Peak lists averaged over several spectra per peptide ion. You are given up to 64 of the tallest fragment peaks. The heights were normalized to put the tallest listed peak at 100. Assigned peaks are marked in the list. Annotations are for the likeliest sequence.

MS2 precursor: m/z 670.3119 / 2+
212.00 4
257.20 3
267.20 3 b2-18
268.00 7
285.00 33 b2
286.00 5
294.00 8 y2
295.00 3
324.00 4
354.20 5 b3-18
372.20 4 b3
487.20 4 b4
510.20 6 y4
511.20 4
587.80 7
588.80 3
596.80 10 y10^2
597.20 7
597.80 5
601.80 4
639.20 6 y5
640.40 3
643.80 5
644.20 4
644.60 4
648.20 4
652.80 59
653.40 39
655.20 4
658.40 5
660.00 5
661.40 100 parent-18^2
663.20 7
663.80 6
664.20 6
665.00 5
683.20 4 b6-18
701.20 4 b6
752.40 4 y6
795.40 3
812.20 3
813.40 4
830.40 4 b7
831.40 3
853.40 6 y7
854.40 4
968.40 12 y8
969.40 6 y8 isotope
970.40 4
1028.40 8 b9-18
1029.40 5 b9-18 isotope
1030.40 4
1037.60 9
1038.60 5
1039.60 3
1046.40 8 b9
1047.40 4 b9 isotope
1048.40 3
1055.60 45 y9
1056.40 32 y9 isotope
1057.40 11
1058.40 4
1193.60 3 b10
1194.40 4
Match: FHSDTIESEFK
Probability correct: 99%
Modifications: none
Chemical formula: C60H86N14O21
Explained intensity: 54%
Bonds covered: 9 of 10
Organism: Danio rerio
Order not fixed by the main ion series: S8-E9

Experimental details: Species sampled: Danio rerio. How were the ions fragmented? By CID. Fragment m/z values are accurate only to about 0.5.